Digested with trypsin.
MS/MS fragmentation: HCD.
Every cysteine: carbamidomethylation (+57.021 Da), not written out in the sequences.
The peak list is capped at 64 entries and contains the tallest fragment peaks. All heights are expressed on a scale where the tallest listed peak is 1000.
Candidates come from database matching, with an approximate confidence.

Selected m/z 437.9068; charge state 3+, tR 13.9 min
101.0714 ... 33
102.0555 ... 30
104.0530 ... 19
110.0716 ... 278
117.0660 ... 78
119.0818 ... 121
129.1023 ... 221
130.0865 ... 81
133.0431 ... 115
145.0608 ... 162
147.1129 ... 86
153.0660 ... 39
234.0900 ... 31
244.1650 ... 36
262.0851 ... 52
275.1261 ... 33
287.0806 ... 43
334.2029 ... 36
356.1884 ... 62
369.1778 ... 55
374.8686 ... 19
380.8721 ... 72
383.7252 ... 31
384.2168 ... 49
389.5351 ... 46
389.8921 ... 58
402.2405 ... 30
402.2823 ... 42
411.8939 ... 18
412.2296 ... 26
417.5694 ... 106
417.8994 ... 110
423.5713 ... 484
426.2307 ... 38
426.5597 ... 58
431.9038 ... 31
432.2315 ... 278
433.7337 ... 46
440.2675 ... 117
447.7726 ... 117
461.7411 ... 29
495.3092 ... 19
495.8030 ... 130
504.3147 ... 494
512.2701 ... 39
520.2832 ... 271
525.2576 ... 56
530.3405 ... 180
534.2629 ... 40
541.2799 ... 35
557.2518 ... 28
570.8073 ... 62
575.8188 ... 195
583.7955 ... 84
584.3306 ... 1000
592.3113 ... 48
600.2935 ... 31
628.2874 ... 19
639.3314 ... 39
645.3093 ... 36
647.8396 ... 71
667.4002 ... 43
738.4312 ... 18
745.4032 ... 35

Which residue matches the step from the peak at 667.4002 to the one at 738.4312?
Spacing 71.0310 -> alanine (A), residue mass 71.0371.

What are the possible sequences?
(carb)-TCIRAHQRVK
Assignment confidence: firm
Also possible: none in contention

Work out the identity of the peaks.
101.0714 Q immonium; 110.0716 H immonium; 117.0660 a1; 129.1023 y1-H2O; 130.0865 y1-NH3; 133.0431 C(cam) immonium; 145.0608 b1; 147.1129 y1; 287.0806 b2-H2O; 334.2029 y5++; 389.8921 y9+++; 402.2823 y3; 431.9038 p-H2O+++; 432.2315 p-NH3+++; 447.7726 y7++; 495.8030 y8-NH3++; 504.3147 y8++; 525.2576 b8-NH3++; 530.3405 y4; 557.2518 b4-NH3; 575.8188 y9-NH3++; 584.3306 y9++; 628.2874 b5-NH3; 645.3093 b5; 667.4002 y5; 738.4312 y6